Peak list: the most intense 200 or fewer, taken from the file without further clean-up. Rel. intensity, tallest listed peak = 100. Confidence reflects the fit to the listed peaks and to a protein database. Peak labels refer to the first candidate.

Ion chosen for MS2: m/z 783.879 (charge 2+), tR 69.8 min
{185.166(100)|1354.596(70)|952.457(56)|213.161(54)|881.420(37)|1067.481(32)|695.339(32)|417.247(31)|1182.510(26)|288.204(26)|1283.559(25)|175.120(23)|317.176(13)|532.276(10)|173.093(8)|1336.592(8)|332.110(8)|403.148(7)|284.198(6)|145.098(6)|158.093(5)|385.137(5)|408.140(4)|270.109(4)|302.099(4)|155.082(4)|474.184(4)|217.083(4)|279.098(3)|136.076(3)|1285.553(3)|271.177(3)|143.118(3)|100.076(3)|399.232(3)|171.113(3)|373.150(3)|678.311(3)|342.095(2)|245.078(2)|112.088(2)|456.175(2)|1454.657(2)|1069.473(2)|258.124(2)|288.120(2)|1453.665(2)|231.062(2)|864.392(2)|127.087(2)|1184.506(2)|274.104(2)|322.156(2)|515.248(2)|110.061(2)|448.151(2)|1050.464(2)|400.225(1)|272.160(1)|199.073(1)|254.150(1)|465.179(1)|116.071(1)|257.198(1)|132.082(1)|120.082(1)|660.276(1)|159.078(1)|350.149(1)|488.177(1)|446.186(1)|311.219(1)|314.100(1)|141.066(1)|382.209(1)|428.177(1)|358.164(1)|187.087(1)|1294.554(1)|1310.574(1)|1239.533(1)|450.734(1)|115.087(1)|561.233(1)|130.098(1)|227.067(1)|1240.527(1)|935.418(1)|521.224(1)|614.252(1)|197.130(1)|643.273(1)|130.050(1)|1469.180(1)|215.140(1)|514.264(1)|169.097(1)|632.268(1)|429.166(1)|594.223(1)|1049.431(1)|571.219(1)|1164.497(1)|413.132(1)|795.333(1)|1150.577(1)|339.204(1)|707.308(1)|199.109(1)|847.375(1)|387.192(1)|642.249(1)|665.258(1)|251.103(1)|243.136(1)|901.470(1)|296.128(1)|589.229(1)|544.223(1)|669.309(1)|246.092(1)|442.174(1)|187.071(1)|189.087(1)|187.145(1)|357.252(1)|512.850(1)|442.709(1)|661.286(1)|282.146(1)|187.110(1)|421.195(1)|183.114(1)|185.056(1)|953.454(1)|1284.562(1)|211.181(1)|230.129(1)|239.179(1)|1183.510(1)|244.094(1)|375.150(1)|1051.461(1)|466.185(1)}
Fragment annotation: a2 = 185.166 | y11 = 1354.596 | y7 = 952.457 | b2 = 213.161 | y6 = 881.420 | y8 = 1067.481 | y5 = 695.339 | y3 = 417.247 | y9 = 1182.510 | y2 = 288.204 | y10 = 1283.559 | y1 = 175.120 | y4 = 532.276 | int. AT = 173.093 | y11-H2O = 1336.592 | int. TDD = 332.110 | int. ATDD = 403.148 | b3 = 284.198 | int. AT-CO = 145.098 | y1-NH3 = 158.093 | int. YDE = 408.140 | int. ATD-H2O = 270.109 | int. DDA = 302.099 | int. AT-H2O = 155.082 | int. TD = 217.083 | int. YD = 279.098 | immonium Y = 136.076 | y2-NH3 = 271.177 | int. VA-CO = 143.118 | y3-H2O = 399.232 | int. VA = 171.113 | int. DAW = 373.150 | y5-NH3 = 678.311 | int. DE = 245.078 | immonium R-NH3 = 112.088 | y12 13C = 1454.657 | int. AW = 258.124 | int. ATD = 288.120 | y12 = 1453.665 | int. DD = 231.062 | y6-NH3 = 864.392 | int. WY-CO = 322.156 | y4-NH3 = 515.248 | y8-NH3 = 1050.464 | y3-NH3 = 400.225 | int. VAT = 272.160 | int. TD-H2O = 199.073 | int. VAT-H2O = 254.150 | int. WYD = 465.179 | int. DA-CO = 159.078 | int. WY = 350.149 | int. DDAW = 488.177 | int. TDD-H2O = 314.100 | int. DEL = 358.164 | int. DE-H2O = 227.067 | int. YDEL = 521.224 | int. EL-CO = 215.140 | y4-H2O = 514.264 | int. WYDE = 594.223 | y9-H2O = 1164.497 | int. VATD = 387.192 | int. YD-CO = 251.103 | int. EL = 243.136 | int. DA = 187.071 | int. TD-CO = 189.087 | y7 13C = 953.454 | y10 13C = 1284.562 | int. AW-CO = 230.129 | y9 13C = 1183.510 | y8-NH3 13C = 1051.461 | int. WYD 13C = 466.185
Suggested sequence: LVATDDAWYDELR
P(correct): 0.99
PTMs: none
Molecular formula: C70H103N17O24
Intensity explained: 88%
Backbone bonds with an ion: 12 of 12
Observed mass: 1565.743 Da
Stretches of unproven order: none

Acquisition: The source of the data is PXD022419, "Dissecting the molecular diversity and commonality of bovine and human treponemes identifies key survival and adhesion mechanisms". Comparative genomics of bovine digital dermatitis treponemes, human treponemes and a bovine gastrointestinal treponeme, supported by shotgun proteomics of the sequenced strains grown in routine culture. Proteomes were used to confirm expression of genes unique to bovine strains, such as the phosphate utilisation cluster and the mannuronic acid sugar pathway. Conditions of this sample: organism: Treponema sp. T19; material: cell pellet. Digestion enzyme: trypsin. Measurements were performed with Q Exactive as the instrument.